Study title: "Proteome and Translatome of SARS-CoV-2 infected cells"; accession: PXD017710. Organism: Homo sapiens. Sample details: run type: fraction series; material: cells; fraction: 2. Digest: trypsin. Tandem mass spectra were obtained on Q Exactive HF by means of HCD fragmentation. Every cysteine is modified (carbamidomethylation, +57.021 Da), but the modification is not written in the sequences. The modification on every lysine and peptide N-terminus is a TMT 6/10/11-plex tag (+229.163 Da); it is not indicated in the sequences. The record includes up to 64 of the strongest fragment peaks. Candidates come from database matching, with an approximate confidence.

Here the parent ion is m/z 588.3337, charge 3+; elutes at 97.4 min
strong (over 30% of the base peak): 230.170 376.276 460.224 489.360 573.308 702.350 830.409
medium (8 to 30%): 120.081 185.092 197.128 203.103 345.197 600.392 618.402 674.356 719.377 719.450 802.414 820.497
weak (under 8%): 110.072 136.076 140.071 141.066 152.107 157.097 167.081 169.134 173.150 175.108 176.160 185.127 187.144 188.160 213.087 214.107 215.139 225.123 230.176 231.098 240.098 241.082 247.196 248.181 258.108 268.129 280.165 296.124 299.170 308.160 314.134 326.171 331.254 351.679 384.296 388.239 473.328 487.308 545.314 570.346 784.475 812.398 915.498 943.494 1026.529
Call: DDLEQLTTEIK (near certain)
Error: +1.5 ppm
Share of listed intensity explained: 84%
Bond coverage: 10 of 10
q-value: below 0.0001
Neutral mass: 1761.979 Da
Explained peaks:
internal TT-CO	175.108
internal TT-H2O	185.092
internal LT-CO	187.144
internal LT-H2O	197.128
internal TT	203.103
internal TE-H2O	213.087
internal LT	215.139
cleaved tag	230.170
internal TE	231.098
internal EQ-H2O	240.098
internal EQ	258.108
b1	345.197
y1	376.276
b2	460.224
y2	489.360
a3	545.314
b3	573.308
y3-H2O	600.392
y3	618.402
a4	674.356
b4	702.350
y4	719.450
a5	802.414
b5-H2O	812.398
y5	820.497
b5	830.409
a6	915.498
b6	943.494
b7-H2O	1026.529